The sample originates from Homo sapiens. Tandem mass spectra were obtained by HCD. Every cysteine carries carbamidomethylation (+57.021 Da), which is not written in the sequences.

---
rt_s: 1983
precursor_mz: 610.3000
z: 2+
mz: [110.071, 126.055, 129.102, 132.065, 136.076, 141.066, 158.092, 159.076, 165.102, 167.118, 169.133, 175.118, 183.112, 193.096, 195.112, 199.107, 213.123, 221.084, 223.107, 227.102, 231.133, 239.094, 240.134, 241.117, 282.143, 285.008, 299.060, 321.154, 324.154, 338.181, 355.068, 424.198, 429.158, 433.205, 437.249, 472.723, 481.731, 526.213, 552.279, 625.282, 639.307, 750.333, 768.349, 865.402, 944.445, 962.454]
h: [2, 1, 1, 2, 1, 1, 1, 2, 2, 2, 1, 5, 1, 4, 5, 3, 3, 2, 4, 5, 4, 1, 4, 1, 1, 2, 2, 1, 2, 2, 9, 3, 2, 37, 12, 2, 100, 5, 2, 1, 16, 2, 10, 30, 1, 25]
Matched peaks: 175.12 is y1, 338.18 is y2, 437.25 is y3, 552.28 is y4, 639.31 is y5, 768.35 is y6, 865.40 is y7, 433.21 is y7^2+, 962.45 is y8, 481.73 is y8^2+, 159.08 is b2, 158.09 is y1-NH3, 321.15 is y2-NH3, 750.33 is y6-H2O, 424.20 is y7-H2O^2+, 944.45 is y8-H2O, 472.72 is y8-H2O^2+, 141.07 is b2-H2O, 240.13 is b3-H2O, 167.12 is int. PP-CO, 195.11 is int. PP, 199.11 is int. PE-CO, 227.10 is int. PE, 324.15 is int. PPE, 429.16 is int. PESD, 526.21 is int. PPESD, 625.28 is int. PPESDV, 136.08 is immonium Y
Best candidate: ASVPPESDVYR
Posterior probability: 0.99
Monoisotopic mass: 1218.5881 Da
Share of listed intensity explained: 86%
Source protein: PDZ and LIM domain protein 3 (PDLIM3, Q53GG5)
Taxon: Homo sapiens